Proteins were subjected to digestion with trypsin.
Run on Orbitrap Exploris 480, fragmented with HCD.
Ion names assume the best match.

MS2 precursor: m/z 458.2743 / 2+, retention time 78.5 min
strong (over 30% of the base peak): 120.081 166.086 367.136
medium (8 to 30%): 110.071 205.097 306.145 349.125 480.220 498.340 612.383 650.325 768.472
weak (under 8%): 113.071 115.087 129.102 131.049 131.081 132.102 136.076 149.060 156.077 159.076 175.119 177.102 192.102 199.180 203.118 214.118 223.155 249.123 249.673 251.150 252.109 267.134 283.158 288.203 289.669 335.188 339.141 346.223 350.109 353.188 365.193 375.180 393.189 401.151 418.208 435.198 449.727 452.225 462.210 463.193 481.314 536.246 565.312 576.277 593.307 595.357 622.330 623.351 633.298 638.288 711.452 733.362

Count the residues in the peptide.
8 residues in total.

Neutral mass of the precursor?
It is 914.534 Da, since (m/z − 1.00728) × 2 gives that value.

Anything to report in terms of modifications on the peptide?
No, none to report.

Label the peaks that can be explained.
175.119: y1
288.203: y2
498.340: y4
249.673: y4 2+
612.383: y5
711.452: y6
768.472: y7
205.097: b2
418.208: b4
481.314: y4-NH3
595.357: y5-NH3
177.102: a2
120.081: imm F

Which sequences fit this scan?
FGVNPLLR
Certainty: firm, 99%
Alternative assignments: none found

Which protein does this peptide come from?
Cyclic nucleotide-gated channel beta-1 (CNGB1, Q28181), residues 869 to 876; it is shared, with other genes numbering 1.

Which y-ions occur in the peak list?
y1, y2, y4, y5, y6 and y7.

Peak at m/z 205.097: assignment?
It is b2 at m/z 205.097: the first 2 residues (FG), charge 1+.